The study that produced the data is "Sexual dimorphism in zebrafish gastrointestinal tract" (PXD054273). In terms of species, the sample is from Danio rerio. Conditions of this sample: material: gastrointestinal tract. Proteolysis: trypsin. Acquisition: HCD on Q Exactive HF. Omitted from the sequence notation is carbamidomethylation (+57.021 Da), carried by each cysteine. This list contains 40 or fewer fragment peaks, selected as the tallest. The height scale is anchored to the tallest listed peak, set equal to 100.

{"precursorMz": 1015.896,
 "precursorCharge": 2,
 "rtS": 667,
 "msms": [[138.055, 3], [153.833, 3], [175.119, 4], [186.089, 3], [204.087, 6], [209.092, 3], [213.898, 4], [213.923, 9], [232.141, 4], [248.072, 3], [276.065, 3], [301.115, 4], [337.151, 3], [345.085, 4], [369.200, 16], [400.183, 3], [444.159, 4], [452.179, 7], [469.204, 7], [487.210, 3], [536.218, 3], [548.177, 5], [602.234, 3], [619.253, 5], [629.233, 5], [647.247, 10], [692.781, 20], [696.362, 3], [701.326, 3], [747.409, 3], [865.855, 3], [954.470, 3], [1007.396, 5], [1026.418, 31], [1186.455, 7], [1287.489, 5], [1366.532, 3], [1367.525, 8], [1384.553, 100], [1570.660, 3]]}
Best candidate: GQDCSVPTCPGNCNDHGR (99%)
Molecular formula: C76H119N29O31S3 | Monoisotopic mass: 2029.7789 Da | Share of listed intensity explained: 77% | Source protein: Tenascin isoform X1 (tnca, A0AB32TRK9) | Organism: Danio rerio | Observed mass: 2029.777 Da
Peak labels: 175.119 y1 | 186.089 b2 | 232.141 y2 | 248.072 internal CS | 276.065 internal DC | 301.115 b3 | 369.200 y3 | 548.177 b5 | 619.253 a6 | 629.233 b6-H2O | 647.247 b6 | 692.781 y12^2+ | 865.855 y15^2+ | 1007.396 p-NH3^2+ | 1026.418 y9 | 1186.455 y10 | 1287.489 y11 | 1366.532 y12-H2O | 1367.525 y12-NH3 | 1384.553 y12 | 1570.660 y14